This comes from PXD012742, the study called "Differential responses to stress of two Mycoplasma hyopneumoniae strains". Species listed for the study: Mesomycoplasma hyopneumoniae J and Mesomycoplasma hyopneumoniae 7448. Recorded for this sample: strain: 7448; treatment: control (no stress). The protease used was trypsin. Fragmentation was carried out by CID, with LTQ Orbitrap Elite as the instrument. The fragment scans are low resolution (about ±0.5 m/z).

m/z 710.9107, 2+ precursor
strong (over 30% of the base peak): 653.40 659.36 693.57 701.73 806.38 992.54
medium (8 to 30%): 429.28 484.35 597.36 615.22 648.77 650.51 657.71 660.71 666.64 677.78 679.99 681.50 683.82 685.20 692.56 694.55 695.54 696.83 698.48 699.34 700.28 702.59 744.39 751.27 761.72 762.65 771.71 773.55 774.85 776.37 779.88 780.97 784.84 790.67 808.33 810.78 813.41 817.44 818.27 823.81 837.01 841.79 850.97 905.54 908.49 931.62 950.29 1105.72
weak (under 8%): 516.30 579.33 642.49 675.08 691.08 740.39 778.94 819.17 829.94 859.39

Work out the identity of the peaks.
659.36 y6; 806.38 y7; 905.54 y8; 992.54 y9; 1105.72 y10; 429.28 b4; 516.30 b5; 859.39 b8; 597.36 b6-H2O; 744.39 b7-H2O; 701.73 p-H2O^2

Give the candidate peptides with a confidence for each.
TTLISVFPSINTK
Posterior probability: 0.99
Competing matches: none

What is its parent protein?
Thiol peroxidase (tpx, Q4AAN4, Mesomycoplasma hyopneumoniae), residues 43 to 55.